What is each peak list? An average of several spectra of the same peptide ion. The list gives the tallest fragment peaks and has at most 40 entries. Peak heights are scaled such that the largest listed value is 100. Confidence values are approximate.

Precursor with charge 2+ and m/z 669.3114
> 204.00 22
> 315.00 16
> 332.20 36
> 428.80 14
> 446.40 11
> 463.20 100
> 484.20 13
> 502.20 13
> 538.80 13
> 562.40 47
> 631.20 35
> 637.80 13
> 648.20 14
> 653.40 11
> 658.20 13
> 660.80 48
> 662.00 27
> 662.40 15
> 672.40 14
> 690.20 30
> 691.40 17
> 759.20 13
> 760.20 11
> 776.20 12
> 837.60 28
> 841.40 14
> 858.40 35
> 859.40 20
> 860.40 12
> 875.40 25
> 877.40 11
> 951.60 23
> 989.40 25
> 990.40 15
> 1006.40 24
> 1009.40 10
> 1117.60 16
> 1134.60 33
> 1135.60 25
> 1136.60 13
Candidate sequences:
1. GAEENFQVMQGK: 99%
Calculated mass: 1336.6082 Da
Share of listed intensity explained: 72%
Cleavages seen: 7 of 11
Ion assignments: y2 204.00, y3 332.20, y4 463.20, b5-NH3 484.20, y5 562.40, b6-NH3 631.20, b6 648.20, parent-H2O 2+ 660.80, y6 690.20, b7-NH3 759.20, b7 776.20, y7 837.60, b8-NH3 858.40, b8-NH3 isotope 859.40, b8 875.40, y8 951.60, b9-NH3 989.40, b9-NH3 isotope 990.40, b9 1006.40, b10-NH3 1117.60, b10 1134.60, b10 isotope 1135.60

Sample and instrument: Taxon: Danio rerio. Ion dissociation was performed by CID. The fragment scans are low resolution (about ±0.5 m/z).